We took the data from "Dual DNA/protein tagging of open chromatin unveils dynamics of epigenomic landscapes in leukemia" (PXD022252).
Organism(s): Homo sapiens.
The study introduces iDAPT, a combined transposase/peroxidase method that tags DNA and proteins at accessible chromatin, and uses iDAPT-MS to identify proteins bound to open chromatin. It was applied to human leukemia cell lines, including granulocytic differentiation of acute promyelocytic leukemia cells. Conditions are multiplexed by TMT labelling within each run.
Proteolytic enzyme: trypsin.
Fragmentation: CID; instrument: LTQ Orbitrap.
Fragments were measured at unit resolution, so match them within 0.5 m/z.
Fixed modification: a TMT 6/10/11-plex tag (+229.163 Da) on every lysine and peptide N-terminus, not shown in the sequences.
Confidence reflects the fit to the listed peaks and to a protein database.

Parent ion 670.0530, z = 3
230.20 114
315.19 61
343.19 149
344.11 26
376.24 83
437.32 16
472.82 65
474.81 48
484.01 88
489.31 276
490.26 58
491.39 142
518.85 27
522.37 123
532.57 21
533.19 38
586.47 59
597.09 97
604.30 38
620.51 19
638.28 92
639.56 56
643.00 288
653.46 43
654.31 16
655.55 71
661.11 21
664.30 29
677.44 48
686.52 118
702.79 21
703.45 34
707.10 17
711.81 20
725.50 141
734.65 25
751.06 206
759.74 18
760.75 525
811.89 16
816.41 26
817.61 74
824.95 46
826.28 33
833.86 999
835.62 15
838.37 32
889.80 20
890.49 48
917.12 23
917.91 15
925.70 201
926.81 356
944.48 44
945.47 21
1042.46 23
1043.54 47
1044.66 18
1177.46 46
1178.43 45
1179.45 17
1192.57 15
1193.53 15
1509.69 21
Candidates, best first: no reliable match